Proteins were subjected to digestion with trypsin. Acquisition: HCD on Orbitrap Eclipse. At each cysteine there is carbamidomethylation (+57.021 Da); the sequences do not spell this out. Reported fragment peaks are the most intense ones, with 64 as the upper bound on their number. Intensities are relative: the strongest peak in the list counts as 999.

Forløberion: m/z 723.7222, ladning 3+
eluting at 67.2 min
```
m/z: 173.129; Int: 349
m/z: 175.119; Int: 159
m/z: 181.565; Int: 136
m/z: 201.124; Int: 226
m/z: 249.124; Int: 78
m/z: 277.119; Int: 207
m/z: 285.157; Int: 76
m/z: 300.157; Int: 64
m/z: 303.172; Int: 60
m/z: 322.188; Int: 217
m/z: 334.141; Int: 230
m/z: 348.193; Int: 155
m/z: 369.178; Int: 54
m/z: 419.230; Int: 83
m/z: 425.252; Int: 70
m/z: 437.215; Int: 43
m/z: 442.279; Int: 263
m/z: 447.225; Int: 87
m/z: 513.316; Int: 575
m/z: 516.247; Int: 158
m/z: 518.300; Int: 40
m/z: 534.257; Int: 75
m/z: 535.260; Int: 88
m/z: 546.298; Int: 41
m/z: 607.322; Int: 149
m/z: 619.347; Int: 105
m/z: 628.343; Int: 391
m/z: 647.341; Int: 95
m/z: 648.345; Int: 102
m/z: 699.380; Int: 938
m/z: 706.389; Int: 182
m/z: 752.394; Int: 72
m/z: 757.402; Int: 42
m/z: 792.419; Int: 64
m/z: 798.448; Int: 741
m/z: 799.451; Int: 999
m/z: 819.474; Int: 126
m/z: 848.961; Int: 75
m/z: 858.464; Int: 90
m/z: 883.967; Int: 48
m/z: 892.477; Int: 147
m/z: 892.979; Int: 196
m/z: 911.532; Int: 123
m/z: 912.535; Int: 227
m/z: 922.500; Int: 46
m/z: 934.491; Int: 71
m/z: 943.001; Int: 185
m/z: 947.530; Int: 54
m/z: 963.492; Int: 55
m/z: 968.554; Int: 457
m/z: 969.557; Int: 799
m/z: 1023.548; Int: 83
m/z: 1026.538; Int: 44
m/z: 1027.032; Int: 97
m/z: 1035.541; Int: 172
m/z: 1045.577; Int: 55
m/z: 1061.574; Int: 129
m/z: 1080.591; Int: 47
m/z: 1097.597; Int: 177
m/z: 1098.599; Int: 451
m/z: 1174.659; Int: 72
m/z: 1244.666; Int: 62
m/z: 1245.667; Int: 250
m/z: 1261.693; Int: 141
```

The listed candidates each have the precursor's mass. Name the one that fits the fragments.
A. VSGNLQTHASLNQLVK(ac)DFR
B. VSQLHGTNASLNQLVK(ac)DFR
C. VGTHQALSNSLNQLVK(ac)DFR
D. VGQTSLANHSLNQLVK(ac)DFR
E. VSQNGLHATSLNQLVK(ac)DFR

D, which is VGQTSLANHSLNQLVK(ac)DFR.

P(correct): 0.99
Annotation:
175.12: y(1)
285.16: b(3)
322.19: y(2)
369.18: b(4)-NH3
437.22: y(3)
607.32: y(4)
706.39: y(5)
792.42: y(13)++
819.47: y(6)
848.96: y(14)++
858.46: b(16)-NH3++
883.97: y(15)-NH3++
892.48: y(15)++
892.98: y(15)++ isotope
934.49: y(16)-NH3++
943.00: y(16)++
947.53: y(7)
1026.54: y(18)-H2O++
1027.03: y(18)-NH3++
1035.54: y(18)++
1061.57: y(8)
1174.66: y(9)
1244.67: y(10)-NH3
1261.69: y(10)